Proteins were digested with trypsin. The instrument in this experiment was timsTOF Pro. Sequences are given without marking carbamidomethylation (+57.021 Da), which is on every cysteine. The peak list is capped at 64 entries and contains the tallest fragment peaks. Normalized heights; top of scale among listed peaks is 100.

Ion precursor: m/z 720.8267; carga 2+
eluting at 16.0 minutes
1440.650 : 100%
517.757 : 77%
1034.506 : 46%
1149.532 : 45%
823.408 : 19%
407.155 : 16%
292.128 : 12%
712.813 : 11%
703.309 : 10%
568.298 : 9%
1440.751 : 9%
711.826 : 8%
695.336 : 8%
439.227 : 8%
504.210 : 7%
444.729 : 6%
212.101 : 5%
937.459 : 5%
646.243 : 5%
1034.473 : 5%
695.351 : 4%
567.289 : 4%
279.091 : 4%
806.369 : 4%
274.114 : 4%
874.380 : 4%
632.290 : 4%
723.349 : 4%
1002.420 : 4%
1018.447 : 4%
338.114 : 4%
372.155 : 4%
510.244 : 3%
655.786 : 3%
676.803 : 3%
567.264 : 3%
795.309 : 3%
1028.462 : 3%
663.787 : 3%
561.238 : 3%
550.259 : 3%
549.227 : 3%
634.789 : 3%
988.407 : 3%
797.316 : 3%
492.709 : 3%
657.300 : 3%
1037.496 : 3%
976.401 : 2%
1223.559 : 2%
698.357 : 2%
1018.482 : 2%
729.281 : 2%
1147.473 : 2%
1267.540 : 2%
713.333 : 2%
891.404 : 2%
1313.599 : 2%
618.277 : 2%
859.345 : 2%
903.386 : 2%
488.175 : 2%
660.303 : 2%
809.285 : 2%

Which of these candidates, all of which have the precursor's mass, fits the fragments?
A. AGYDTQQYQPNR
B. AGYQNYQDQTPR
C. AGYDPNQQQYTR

C - AGYDPNQQQYTR. b and y ions that find a matching peak: 5 for A, 2 for B and 13 for C.

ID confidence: firm, 99%
Ion assignments:
212.101 int(PN)
274.114 b(3)-H2O
292.128 b(3)
407.155 b(4)
439.227 y(3)
504.210 b(5)
517.757 y(8)^2+
550.259 y(4)-NH3
567.289 y(4)
676.803 y(11)-NH3^2+
695.351 y(5)
711.826 precursor-H2O^2+
729.281 b(7)-NH3
806.369 y(6)-NH3
823.408 y(6)
874.380 b(8)
937.459 y(7)
1002.420 b(9)
1034.506 y(8)
1147.473 b(10)-H2O
1149.532 y(9)
1440.650 precursor